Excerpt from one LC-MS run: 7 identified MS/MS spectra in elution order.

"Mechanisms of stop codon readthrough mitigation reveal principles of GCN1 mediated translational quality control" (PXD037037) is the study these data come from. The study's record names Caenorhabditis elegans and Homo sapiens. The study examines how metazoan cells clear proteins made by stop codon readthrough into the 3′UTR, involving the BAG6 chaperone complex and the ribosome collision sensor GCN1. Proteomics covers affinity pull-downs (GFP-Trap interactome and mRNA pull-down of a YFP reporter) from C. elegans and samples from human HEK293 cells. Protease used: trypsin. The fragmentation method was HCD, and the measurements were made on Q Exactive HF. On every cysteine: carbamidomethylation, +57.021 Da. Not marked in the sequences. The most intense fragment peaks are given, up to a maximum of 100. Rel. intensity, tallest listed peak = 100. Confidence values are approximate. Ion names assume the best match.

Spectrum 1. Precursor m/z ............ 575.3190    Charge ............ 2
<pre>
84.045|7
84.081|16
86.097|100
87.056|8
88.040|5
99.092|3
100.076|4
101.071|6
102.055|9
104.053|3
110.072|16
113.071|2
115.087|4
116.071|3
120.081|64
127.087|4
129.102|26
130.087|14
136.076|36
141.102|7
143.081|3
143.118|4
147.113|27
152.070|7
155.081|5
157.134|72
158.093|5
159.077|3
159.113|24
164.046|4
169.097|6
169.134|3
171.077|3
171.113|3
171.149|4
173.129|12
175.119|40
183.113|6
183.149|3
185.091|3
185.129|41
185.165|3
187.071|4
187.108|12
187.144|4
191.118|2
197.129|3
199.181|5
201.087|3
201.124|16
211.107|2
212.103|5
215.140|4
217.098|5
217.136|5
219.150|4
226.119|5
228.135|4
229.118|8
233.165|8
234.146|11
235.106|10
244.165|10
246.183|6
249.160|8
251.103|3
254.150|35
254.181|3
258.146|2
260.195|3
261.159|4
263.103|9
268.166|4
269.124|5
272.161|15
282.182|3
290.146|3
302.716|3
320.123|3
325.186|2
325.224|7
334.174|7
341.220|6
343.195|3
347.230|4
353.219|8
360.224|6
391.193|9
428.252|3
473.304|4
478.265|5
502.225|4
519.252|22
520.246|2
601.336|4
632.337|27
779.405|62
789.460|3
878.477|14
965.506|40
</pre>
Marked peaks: 175.119 [y1 +R]; 290.146 [y2 +D]; 391.193 [y3 +T]; 519.252 [y4 +Q]; 632.337 [y5 +I]; 779.405 [y6 +F]; 878.477 [y7 +V]; 965.506 [y8 +S]; 185.129 [b2 +AL]; 272.161 [b3 +S]; 158.093 [y1-NH3]; 502.225 [y4-NH3]; 254.150 [b3-H2O]; 353.219 [b4-H2O]; 157.134 [a2]; 244.165 [a3]; 159.113 [int(SV-CO)]; 169.097 [int(SV-H2O)]; 173.129 [int(LS-CO)]; 183.113 [int(LS-H2O)]; 187.108 [int(SV)]; 201.124 [int(LS)]; 233.165 [int(FI-CO)]; 261.159 [int(FI)]; 325.186 [int(IQT-H2O)]; 334.174 [int(SVF)]; 343.195 [int(IQT)]; 84.045 [imm(Q-NH3)]; 86.097 [imm(L/I)]; 88.040 [imm(D)]; 101.071 [imm(Q)]; 120.081 [imm(F)]
Top candidate: ALSVFIQTDR, 0.99
Modifications: none

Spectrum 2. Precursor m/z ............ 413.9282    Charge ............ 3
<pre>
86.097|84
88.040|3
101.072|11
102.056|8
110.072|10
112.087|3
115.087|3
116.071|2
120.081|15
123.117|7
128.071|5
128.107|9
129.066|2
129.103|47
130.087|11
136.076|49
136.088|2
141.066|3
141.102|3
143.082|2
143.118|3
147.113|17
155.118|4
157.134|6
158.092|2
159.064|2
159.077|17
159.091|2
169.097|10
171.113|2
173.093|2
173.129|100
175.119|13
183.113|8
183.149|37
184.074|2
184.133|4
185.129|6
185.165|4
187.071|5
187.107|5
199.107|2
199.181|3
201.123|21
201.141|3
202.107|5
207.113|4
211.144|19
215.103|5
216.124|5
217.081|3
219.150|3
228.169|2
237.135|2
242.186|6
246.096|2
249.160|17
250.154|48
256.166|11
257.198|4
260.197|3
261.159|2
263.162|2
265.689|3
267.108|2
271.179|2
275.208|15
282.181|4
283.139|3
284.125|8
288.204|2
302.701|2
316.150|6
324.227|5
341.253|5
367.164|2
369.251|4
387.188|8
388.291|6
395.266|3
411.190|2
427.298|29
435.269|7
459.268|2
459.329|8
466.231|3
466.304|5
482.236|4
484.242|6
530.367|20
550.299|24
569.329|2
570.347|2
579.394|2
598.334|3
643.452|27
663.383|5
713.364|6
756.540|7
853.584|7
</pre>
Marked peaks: 147.113 [y1 +K]; 275.208 [y2 +K]; 388.291 [y3 +I]; 459.329 [y4 +A]; 530.367 [y5 +A]; 265.689 [y5++]; 643.452 [y6 +L]; 756.540 [y7 +I]; 853.584 [y8 +P]; 427.298 [y8++]; 201.123 [b2 +TV]; 316.150 [b3 +D]; 387.188 [b4 +A]; 484.242 [b5 +P]; 129.103 [y1-H2O]; 130.087 [y1-NH3]; 257.198 [y2-H2O]; 183.113 [b2-H2O]; 466.231 [b5-H2O]; 173.129 [a2]; 115.087 [int(AA-CO)]; 141.102 [int(AP-CO)]; 143.082 [int(AA)]; 157.134 [int(LA-CO)]; 159.077 [int(DA-CO)]; 169.097 [int(AP)]; 183.149 [int(PI-CO)]; 185.129 [int(LA)]; 187.071 [int(DA)]; 187.107 [int(VD-CO)]; 211.144 [int(PI)]; 215.103 [int(VD)]; 242.186 [int(IK)]; 256.166 [int(LAA)]; 282.181 [int(API)]; 284.125 [int(DAP)]; 324.227 [int(PIL)]; 369.251 [int(ILAA)]; 395.266 [int(APIL)]; 466.304 [int(PILAA)]; 86.097 [imm(L/I)]; 88.040 [imm(D)]
Top candidate: TVDAPILAAIKK, 0.99
Modifications: none

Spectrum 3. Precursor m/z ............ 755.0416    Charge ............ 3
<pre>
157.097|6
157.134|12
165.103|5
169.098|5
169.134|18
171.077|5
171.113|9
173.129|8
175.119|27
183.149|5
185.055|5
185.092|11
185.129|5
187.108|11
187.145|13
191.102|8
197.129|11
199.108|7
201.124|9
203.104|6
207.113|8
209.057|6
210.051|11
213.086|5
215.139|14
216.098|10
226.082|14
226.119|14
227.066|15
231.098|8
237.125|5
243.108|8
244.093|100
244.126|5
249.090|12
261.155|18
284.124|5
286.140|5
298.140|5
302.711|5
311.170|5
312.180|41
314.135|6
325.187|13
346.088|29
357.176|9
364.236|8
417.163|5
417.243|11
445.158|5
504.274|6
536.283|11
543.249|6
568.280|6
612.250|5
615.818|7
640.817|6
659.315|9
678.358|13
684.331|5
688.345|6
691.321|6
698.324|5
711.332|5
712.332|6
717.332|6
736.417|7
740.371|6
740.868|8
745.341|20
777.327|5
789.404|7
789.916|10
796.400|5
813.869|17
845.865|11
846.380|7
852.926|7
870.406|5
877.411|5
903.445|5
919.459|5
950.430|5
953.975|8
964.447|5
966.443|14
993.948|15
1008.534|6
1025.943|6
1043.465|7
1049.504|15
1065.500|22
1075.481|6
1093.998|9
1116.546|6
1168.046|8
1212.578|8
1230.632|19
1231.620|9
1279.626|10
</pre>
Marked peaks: 261.155 [y2 +NK]; 417.243 [y4 +GV]; 678.358 [y6 +NF]; 688.345 [y12++]; 852.926 [y15++ +TEV]; 903.445 [y16++ +T]; 953.975 [y17++ +T]; 244.093 [b2 +DQ]; 357.176 [b3 +I]; 244.126 [y2-NH3]; 226.082 [b2-H2O]; 227.066 [b2-NH3]; 870.406 [b8-H2O]; 216.098 [a2]
Top candidate: DQITTTEVNM(ox)SHIVNFGVNK, 0.90
Modifications: oxidation on M10

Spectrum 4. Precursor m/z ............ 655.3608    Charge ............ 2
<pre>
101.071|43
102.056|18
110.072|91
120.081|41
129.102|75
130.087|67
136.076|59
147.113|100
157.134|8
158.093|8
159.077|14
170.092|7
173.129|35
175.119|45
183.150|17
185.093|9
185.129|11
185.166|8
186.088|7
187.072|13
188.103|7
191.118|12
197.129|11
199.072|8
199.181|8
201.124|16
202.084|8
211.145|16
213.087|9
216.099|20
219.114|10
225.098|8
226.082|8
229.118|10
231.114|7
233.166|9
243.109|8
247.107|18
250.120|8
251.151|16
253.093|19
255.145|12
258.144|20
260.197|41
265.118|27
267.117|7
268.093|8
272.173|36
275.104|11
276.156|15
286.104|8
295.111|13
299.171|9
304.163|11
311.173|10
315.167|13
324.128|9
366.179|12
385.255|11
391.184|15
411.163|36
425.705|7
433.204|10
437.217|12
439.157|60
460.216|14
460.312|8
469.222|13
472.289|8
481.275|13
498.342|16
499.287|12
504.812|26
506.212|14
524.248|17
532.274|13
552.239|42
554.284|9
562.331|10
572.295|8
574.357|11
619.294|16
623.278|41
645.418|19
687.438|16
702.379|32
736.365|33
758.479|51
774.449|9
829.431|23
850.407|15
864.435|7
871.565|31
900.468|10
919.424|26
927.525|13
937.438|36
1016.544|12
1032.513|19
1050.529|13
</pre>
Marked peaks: 147.113 [y1 +K]; 260.197 [y2 +I]; 460.312 [y4 +SL]; 574.357 [y5 +N]; 687.438 [y6 +I]; 758.479 [y7 +A]; 871.565 [y8 +L]; 504.812 [y9++ +H]; 562.331 [y10++ +D]; 187.072 [b2 +DA]; 439.157 [b4 +DH]; 552.239 [b5 +L]; 623.278 [b6 +A]; 736.365 [b7 +I]; 850.407 [b8 +N]; 425.705 [b8++]; 937.438 [b9 +S]; 469.222 [b9++]; 1050.529 [b10 +L]; 129.102 [y1-H2O]; 130.087 [y1-NH3]; 919.424 [b9-H2O]; 460.216 [b9-H2O++]; 1032.513 [b10-H2O]; 159.077 [a2]; 411.163 [a4]; 524.248 [a5]; 157.134 [int(LA-CO)]; 173.129 [int(SL-CO)]; 185.129 [int(LA)]; 201.124 [int(SL)]; 202.084 [int(NS)]; 225.098 [int(DH-CO)]; 251.151 [int(HL)]; 253.093 [int(DH)]; 299.171 [int(AIN)]; 315.167 [int(INS)]; 324.128 [int(ADH)]; 366.179 [int(DHL)]; 437.217 [int(ADHL)]; 110.072 [imm(H)]
Top candidate: DADHLAINSLIK, 0.99
Modifications: none

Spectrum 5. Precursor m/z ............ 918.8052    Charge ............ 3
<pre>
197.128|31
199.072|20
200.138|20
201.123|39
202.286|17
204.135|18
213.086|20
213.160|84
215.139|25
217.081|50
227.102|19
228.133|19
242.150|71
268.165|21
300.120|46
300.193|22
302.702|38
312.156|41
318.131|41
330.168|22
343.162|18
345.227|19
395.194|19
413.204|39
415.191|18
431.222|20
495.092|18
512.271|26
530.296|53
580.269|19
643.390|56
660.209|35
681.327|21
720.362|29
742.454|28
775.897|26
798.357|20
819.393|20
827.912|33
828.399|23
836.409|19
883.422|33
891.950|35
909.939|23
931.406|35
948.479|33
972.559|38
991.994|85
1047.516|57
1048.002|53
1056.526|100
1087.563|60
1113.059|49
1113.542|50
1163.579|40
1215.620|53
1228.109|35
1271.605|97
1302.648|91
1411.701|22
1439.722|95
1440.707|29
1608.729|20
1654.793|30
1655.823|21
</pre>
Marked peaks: 345.227 [y3 +GLR]; 530.296 [y5 +NA]; 643.390 [y6 +I]; 742.454 [y7 +V]; 972.559 [y9 +TE]; 1087.563 [y10 +D]; 1215.620 [y11 +Q]; 1302.648 [y12 +S]; 1439.722 [y13 +H]; 720.362 [y13++]; 1654.793 [y15 +SQ]; 827.912 [y15++]; 891.950 [y16++ +Q]; 948.479 [y17++ +L]; 991.994 [y18++ +S]; 1163.579 [y21++ +TIE]; 1228.109 [y22++ +E]; 1271.605 [y23++ +S]; 213.160 [b2 +VL]; 300.193 [b3 +S]; 1056.526 [b19++]; 1113.059 [b20++ +I]; 775.897 [y14-NH3++]; 819.393 [y15-NH3++]; 512.271 [b5-H2O]; 883.422 [b16-NH3++]; 1047.516 [b19-H2O++]; 1048.002 [b19-NH3++]; 197.128 [int(TI-H2O)]; 199.072 [int(SE-H2O)]; 200.138 [int(IN-CO)]; 201.123 [int(LS)]; 215.139 [int(TI)]; 217.081 [int(SE)]; 228.133 [int(IN)]; 242.150 [int(LQ)]; 300.120 [int(SET-H2O)]; 312.156 [int(LSE-H2O)]; 318.131 [int(SET)]; 330.168 [int(LSE)]
Top candidate: VLSETIESLQSQHSQDTEVINAGLR, 0.99
Modifications: none

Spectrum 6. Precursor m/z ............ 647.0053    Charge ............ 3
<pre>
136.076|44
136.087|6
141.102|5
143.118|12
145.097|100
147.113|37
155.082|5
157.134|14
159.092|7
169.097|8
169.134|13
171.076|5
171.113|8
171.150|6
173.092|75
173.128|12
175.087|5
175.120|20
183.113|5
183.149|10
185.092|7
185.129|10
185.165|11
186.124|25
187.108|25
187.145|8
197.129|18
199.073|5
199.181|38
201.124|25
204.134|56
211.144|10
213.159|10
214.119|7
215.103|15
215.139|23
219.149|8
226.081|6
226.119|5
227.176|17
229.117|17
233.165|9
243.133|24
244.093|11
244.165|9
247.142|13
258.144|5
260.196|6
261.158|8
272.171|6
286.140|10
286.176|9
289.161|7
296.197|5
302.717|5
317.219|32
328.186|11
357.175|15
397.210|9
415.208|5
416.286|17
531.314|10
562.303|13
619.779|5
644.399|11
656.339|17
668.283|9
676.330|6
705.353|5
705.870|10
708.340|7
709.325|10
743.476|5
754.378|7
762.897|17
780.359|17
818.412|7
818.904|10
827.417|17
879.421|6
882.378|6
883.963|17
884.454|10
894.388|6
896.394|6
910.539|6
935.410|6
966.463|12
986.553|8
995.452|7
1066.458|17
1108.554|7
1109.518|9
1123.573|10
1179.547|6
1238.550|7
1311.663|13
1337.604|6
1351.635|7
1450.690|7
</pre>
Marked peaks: 147.113 [y1 +K]; 204.134 [y2 +G]; 317.219 [y3 +L]; 416.286 [y4 +V]; 531.314 [y5 +D]; 644.399 [y6 +I]; 986.553 [y9 +NEV]; 1311.663 [y12 +GMH]; 656.339 [y12++]; 705.870 [y13++ +V]; 762.897 [y14++ +N]; 827.417 [y15++ +E]; 883.963 [y16++ +L]; 173.092 [b2 +TA]; 286.176 [b3 +L]; 186.124 [y2-H2O]; 187.108 [y2-NH3]; 754.378 [y14-NH3++]; 818.412 [y15-H2O++]; 818.904 [y15-NH3++]; 155.082 [b2-H2O]; 397.210 [b4-H2O]; 145.097 [a2]; 328.186 [int(VID)]; 357.175 [int(LEN)]
Top candidate: TALENVGMHNEVIDVLGK, 0.99
Modifications: none

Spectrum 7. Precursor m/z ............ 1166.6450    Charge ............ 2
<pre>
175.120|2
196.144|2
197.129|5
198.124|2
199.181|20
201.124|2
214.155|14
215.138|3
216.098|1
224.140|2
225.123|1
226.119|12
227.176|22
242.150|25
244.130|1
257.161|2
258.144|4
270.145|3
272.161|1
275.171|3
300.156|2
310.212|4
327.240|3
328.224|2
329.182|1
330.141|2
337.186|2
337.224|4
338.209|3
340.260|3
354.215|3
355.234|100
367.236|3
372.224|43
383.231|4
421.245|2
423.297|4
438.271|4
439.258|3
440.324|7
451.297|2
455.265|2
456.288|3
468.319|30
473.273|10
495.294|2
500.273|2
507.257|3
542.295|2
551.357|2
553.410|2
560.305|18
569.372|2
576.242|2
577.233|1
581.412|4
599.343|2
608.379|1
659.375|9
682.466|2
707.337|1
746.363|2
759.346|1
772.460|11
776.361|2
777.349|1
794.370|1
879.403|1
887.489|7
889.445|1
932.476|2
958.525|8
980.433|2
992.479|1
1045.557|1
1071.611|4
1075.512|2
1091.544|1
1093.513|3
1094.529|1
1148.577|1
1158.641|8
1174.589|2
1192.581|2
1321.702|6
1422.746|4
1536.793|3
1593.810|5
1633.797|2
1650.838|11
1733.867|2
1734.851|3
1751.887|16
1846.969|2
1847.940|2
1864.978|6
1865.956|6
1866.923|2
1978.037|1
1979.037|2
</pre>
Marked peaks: 275.171 [y2 +QK]; 372.224 [y3 +P]; 473.273 [y4 +T]; 560.305 [y5 +S]; 659.375 [y6 +V]; 772.460 [y7 +L]; 887.489 [y8 +D]; 958.525 [y9 +A]; 1071.611 [y10 +L]; 1158.641 [y11 +S]; 1321.702 [y12 +Y]; 1422.746 [y13 +T]; 1536.793 [y14 +N]; 1593.810 [y15 +G]; 1650.838 [y16 +G]; 1751.887 [y17 +T]; 1864.978 [y18 +I]; 1978.037 [y19 +I]; 227.176 [b2 +LI]; 355.234 [b3 +Q]; 468.319 [b4 +I]; 257.161 [y2-H2O]; 258.144 [y2-NH3]; 354.215 [y3-H2O]; 455.265 [y4-H2O]; 542.295 [y5-H2O]; 1633.797 [y16-NH3]; 1733.867 [y17-H2O]; 1734.851 [y17-NH3]; 1846.969 [y18-H2O]; 1847.940 [y18-NH3]; 337.224 [b3-H2O]; 338.209 [b3-NH3]; 451.297 [b4-NH3]; 199.181 [a2]; 327.240 [a3]; 440.324 [a4]; 197.129 [int(IT-H2O)]; 198.124 [int(PQ-CO)]; 201.124 [int(SL)]; 214.155 [int(IQ-CO)]; 215.138 [int(IT)]; 216.098 [int(NT)]; 226.119 [int(PQ)]; 242.150 [int(IQ)]; 272.161 [int(ITG)]; 300.156 [int(LAD)]; 310.212 [int(IIT-H2O)]; 328.224 [int(IIT)]; 329.182 [int(ITGG)]; 330.141 [int(TGGN)]; 1979.037 [y19 isotope]
Top candidate: LIQIITGGNTYSLADLVSTPQK, 0.99
Modifications: none